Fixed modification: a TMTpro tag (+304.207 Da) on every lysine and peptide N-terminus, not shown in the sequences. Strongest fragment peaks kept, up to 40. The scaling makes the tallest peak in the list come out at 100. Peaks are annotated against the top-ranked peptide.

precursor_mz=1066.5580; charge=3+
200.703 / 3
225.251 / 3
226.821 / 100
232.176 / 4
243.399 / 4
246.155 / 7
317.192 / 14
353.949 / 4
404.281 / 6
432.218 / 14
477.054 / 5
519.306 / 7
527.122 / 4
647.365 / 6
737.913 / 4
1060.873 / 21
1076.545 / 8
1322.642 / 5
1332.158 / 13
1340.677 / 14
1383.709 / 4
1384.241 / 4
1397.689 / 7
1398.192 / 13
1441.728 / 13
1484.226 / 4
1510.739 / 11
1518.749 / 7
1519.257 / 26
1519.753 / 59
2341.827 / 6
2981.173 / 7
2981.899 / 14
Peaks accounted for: y2+ +AR = 246.155 | y3+ +A = 317.192 | y4+ +D = 432.218 | y23++ = 1397.689 | b1+ +V = 404.281 | b2+ +D = 519.306 | b3+ +Q = 647.365 | b7+ = 1076.545 | b20++ = 1383.709 | p-NH3+++ = 1060.873 | y23++ 13C = 1398.192
Best match: VDQLSNDVNAMRSDVQAAKDDAAR
Assignment confidence: very likely
Next best: none
PTMs: only the fixed ones; Theoretical neutral mass: 3196.6392 Da; Share of listed intensity explained: 25%; Backbone bonds with an ion: 7 of 23; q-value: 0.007; Observed mass: 3196.652 Da; Stretches of unproven order: L4-D7, V8-D20, A23-R24

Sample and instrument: Digestion protease: trypsin. Acquisition instrument: Orbitrap Fusion Lumos.